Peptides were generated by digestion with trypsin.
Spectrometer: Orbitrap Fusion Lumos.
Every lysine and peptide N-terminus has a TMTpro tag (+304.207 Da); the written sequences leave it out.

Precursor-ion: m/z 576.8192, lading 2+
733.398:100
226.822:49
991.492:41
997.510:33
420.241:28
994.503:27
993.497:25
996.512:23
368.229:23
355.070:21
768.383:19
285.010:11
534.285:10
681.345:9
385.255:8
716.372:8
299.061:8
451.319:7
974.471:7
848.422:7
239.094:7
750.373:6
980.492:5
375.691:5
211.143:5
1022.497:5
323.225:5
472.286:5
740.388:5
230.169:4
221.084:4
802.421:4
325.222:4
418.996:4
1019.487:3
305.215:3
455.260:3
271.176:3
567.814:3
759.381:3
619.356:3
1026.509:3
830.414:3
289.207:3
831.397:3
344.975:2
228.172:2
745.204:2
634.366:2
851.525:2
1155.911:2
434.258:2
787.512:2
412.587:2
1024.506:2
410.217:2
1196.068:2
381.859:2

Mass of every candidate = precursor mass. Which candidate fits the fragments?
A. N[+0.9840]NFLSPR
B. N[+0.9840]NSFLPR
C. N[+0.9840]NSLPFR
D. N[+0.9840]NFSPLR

D. Number of matched b and y ions: 6 for A, 6 for B, 4 for C and 8 for D.

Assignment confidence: probable
Explained peaks: y(3)+ (385.255); y(4)+ (472.286); y(5)+ (619.356); y(6)+ (733.398); b(1)+ (420.241); b(2)+ (534.285); b(3)+ (681.345); b(4)+ (768.383); y(2)-NH3+ (271.176); y(3)-NH3+ (368.229); y(4)-NH3+ (455.260); y(6)-NH3+ (716.372); b(4)-H2O+ (750.373); a(4)+ (740.388); precursor-H2O++ (567.814); intact tag (305.215)